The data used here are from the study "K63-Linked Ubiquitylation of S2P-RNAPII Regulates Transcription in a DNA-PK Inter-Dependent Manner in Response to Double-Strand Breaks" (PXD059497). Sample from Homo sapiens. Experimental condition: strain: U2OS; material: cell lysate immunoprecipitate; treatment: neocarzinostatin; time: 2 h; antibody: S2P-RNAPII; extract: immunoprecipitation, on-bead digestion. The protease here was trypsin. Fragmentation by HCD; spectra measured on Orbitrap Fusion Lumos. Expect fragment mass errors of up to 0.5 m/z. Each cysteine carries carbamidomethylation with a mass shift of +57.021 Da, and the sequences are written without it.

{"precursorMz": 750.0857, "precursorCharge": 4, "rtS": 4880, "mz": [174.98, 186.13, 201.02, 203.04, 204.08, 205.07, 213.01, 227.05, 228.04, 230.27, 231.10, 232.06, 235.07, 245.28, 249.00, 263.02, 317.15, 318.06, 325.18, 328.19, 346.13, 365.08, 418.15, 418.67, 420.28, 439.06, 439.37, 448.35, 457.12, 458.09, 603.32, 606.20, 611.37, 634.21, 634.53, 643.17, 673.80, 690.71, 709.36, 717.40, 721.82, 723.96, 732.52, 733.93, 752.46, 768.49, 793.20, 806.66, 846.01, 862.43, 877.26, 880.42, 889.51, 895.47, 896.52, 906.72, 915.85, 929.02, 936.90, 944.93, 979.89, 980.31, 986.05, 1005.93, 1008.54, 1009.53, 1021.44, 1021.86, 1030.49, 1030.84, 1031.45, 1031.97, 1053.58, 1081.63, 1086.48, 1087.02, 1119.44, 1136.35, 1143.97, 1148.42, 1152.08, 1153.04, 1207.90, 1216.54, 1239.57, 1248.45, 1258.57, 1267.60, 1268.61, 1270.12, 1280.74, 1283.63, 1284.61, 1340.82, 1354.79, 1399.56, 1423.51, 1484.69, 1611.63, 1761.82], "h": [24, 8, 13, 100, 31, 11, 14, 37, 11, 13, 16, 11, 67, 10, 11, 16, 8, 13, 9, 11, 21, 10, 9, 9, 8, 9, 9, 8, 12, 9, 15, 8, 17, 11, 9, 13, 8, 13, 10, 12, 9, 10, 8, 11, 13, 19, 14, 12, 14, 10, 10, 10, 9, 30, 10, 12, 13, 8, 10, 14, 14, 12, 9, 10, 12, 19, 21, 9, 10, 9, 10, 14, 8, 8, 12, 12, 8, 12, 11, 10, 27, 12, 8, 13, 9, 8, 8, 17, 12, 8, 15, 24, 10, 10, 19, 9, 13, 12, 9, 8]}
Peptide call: (ac)-CDFTEDQTAEFKEAFQLFDRTGDGK
Confidence: 99%
Backbone bonds with an ion: 15 of 24
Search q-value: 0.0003
Taxon: Homo sapiens
Observed mass: 2996.314 Da
Matched peaks:
ion	m/z
y2 +GK	204.08
y6 2+	317.15
y8 +FD	895.47
y8 2+	448.35
y9 +L	1008.54
y11 +FQ	1283.63
y12 +A	1354.79
y14 2+ +KE	806.66
y15 2+ +F	880.42
y16 2+ +E	944.93
y17 2+ +A	979.89
y18 2+ +T	1030.49
y20 2+ +DQ	1152.08
y21 2+ +E	1216.54
y23 2+ +FT	1340.82
b1 +(ac)-C	203.04
b2 +D	318.06
b10	1239.57
y2-H2O	186.13
a1	174.98
y8 M+1	896.52
y11 M+1	1284.61